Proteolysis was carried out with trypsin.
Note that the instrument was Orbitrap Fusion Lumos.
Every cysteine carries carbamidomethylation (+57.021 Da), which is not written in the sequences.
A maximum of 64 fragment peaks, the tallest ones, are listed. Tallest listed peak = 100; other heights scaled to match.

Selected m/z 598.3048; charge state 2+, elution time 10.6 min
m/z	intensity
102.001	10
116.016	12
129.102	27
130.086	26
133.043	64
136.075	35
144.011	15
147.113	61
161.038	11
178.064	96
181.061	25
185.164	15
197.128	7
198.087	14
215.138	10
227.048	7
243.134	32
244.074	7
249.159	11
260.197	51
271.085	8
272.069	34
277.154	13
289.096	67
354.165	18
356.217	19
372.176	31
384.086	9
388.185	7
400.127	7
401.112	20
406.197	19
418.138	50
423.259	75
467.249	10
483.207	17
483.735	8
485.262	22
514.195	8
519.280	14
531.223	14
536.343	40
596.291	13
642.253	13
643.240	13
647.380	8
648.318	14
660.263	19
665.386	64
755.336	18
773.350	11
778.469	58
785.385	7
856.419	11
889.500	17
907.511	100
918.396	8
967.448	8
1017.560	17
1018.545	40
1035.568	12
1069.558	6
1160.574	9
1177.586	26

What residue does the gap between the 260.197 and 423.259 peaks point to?
A gap of 163.062 fits tyrosine (Y), residue mass 163.063.

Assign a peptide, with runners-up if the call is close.
CQEIEIYLK
Assignment confidence: 0.99

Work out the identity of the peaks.
ion	m/z
y1-H2O	129.102
y1-NH3	130.086
a1	133.043
Y immonium	136.075
y1	147.113
EI-CO internal	215.138
EI internal	243.134
IY-CO internal	249.159
y2	260.197
b2-H2O	271.085
b2-NH3	272.069
IY internal	277.154
b2	289.096
EIE-H2O internal	354.165
IEI internal	356.217
EIE internal	372.176
EIY-H2O internal	388.185
b3-H2O	400.127
b3-NH3	401.112
EIY internal	406.197
b3	418.138
y3	423.259
EIEI internal	485.262
b4-NH3	514.195
IEIY internal	519.280
b4	531.223
y4	536.343
b5-H2O	642.253
b5-NH3	643.240
y5-H2O	647.380
b5	660.263
y5	665.386
b6-H2O	755.336
b6	773.350
y6	778.469
y7-H2O	889.500
y7	907.511
b7-H2O	918.396
y8-H2O	1017.560
y8-NH3	1018.545
y8	1035.568

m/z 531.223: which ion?
At m/z 531.223: b4, corresponding to the first 4 residues (CQEI), charge 1+.

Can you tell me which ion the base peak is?
The peak at m/z 907.511 comes from y7, that is, the last 7 residues (EIEIYLK), charge 1+.

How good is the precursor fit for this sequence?
Expected m/z 598.3050; deviation -0.3 ppm.

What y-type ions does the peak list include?
y1, y2, y3, y4, y5, y6, y7 and y8.